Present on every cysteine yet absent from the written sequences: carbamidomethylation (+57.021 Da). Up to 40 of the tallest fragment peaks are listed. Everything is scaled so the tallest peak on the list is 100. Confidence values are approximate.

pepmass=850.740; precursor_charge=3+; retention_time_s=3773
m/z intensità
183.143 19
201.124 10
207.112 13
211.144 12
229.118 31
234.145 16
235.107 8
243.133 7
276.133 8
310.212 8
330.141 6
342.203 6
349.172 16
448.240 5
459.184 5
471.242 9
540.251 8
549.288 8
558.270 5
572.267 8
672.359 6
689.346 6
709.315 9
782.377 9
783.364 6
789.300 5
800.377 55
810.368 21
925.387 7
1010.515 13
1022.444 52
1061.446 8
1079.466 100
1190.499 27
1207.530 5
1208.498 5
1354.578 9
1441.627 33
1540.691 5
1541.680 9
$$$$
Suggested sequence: VEIESGGQPIVSFQGPDTCTVDSK [near certain, 99%]
Modifications: only the fixed ones
Chemical formula: C108H172N28O41S
Calculated mass: 2549.1955 Da
Intensity explained: 84%
Cleavages seen: 17 of 23
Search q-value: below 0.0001
Measured neutral mass: 2549.198 Da
Assigned peaks:
201.124,a2
207.112,internal SF-28
211.144,internal PI
229.118,b2
234.145,y2
235.107,internal SF
243.133,internal EI
276.133,internal FQ
310.212,internal PIV
330.141,internal SGGQ
342.203,b3
349.172,y3
448.240,y4
471.242,b4
549.288,y5
558.270,b5
709.315,y6
800.377,b8
810.368,y7
925.387,y8
1010.515,b10
1022.444,y9
1061.446,y10-18
1079.466,y10
1190.499,y11-17
1207.530,y11
1441.627,y13
1540.691,y14

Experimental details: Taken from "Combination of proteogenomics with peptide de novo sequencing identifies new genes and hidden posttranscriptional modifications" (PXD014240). The sample under study is from Sordaria macrospora. Sample conditions: strain: R19027 (wild type); genotype: wild type; genome: PRJNA391581; material: mycelium; time: 7 days; medium: BMM liquid medium; method: trypsin digestion, pH 8. Digest: trypsin.